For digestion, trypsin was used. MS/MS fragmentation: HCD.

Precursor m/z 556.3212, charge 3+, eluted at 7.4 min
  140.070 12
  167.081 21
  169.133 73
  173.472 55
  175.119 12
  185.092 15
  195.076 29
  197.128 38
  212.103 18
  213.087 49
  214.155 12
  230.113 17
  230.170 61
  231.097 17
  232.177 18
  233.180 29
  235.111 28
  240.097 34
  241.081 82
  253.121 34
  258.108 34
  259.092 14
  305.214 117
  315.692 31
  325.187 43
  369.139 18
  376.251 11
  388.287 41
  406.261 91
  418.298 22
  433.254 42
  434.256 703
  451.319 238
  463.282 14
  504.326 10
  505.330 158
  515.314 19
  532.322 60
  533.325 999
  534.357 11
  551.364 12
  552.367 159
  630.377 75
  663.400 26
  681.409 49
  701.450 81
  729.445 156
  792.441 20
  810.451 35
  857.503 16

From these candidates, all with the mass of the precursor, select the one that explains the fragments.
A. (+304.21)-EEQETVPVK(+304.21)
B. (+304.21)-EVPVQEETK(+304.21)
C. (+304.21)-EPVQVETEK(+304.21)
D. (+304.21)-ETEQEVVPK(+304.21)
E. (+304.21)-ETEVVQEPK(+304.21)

B ((+304.21)-EVPVQEETK(+304.21)).

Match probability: 99%
Fragment ions: 169.133 is internal VP-CO; 197.128 is internal VP; 213.087 is internal ET-H2O; 230.113 is internal QE-CO; 231.097 is internal ET; 240.097 is internal QE-H2O; 241.081 is internal EE-H2O; 258.108 is internal QE; 259.092 is internal EE; 305.214 is tag ion; 325.187 is internal PVQ; 406.261 is a1; 434.256 is b1; 451.319 is y1; 505.330 is a2; 515.314 is b2-H2O; 533.325 is b2; 534.357 is y2-H2O; 552.367 is y2; 630.377 is b3; 663.400 is y3-H2O; 681.409 is y3; 701.450 is a4; 729.445 is b4; 792.441 is y4-H2O; 810.451 is y4; 857.503 is b5